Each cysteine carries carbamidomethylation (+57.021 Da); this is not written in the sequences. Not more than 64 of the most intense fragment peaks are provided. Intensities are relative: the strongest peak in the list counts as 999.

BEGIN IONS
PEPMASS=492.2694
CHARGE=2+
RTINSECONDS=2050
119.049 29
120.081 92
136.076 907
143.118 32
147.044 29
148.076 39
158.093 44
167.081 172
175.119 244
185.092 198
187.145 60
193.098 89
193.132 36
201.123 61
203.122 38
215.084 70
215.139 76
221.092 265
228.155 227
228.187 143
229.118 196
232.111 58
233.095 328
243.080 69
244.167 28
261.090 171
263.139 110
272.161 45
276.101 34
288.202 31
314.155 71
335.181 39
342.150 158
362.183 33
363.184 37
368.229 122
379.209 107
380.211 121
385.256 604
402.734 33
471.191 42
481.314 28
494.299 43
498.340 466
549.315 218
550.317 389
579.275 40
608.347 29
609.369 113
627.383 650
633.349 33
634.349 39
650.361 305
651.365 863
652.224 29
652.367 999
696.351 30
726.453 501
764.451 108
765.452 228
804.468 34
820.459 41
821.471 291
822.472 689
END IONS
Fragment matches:
y1 +R: 175.119
y3 +GF: 379.209
y5 +GI: 549.315
y6 +T: 650.361
b2 +YG: 221.092
y1-NH3: 158.093
y3-NH3: 362.183
a2: 193.098
internal-GIT: 272.161
imm(F): 120.081
imm(Y): 136.076
Proposed sequence: YGITGIGFR (confidence 99%)
Modifications: none
Chemical formula: C46H70N12O12
Error: +0.6 ppm
Protein: Jacalin-type lectin domain-containing protein (A0A3Q2GSZ5)
Protein's organism: Equus caballus
Neutral mass: 982.524 Da
Residues the ladder does not order: Y1-G2, G5-I6, G7-F8

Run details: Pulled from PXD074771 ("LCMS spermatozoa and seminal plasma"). Taxon: Equus caballus. Conditions of this sample: material: seminal plasma. Proteins were cut into peptides with trypsin. Instrument used: Q Exactive HF. Fragmentation used: HCD.